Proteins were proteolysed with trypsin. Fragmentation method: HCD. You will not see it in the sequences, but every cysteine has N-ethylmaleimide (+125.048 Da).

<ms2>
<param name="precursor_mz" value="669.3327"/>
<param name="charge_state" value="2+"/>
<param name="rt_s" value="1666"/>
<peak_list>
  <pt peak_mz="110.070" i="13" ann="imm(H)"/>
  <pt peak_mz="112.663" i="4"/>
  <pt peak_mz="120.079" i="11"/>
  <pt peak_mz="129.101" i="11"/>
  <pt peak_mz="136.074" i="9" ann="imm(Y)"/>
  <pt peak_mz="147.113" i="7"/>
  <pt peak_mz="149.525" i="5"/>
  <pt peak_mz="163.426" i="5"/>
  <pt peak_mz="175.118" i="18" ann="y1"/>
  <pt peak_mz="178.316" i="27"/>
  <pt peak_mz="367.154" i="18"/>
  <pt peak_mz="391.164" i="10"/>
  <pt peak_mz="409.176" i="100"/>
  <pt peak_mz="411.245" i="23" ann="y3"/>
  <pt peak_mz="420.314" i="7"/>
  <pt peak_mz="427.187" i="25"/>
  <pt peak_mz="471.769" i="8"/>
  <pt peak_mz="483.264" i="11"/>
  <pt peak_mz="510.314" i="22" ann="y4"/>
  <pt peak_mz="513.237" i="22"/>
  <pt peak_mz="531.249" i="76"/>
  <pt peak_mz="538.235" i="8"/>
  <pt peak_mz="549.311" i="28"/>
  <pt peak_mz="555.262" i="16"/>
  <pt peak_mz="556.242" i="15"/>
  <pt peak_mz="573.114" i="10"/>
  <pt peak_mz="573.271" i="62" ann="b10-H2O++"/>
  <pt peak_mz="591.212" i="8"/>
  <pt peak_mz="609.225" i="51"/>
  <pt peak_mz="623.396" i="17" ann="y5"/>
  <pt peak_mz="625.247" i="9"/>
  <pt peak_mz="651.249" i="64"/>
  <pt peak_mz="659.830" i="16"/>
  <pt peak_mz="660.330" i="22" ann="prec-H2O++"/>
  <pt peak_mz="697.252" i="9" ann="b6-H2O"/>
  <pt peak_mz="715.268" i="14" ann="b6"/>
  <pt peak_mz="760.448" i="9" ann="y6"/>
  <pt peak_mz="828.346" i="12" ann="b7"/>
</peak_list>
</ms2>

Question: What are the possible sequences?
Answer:
1. (-17.03)-QEYSSHLVHVR: 99%

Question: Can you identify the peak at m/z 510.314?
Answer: The ion y4 accounts for m/z 510.314: the last 4 residues (VHVR), charge 1+.

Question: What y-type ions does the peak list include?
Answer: y1, y3, y4, y5 and y6.